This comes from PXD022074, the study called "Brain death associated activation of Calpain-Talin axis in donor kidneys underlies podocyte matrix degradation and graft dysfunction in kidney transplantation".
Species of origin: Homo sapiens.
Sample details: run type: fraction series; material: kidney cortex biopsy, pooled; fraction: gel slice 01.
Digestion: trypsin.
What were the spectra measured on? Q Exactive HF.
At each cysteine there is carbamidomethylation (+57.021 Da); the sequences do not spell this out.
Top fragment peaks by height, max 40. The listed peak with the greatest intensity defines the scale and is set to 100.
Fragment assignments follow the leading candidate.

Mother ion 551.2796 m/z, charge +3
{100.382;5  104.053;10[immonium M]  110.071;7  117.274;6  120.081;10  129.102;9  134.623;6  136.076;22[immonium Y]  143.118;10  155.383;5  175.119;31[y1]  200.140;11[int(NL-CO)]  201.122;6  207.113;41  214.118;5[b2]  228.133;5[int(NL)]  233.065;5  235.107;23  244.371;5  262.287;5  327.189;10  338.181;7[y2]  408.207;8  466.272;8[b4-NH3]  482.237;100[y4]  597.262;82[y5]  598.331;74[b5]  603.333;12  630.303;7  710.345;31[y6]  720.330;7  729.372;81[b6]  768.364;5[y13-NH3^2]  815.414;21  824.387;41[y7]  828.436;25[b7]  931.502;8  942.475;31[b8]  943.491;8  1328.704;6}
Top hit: VNRIDMVNLDGSYR
Est. probability: 99%
Modified residues: none
Molecular formula: C69H114N22O23S
Monoisotopic mass: 1650.8148 Da
Precursor mass error: +1.3 ppm
Matched intensity: 71%
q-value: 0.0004
Species: Homo sapiens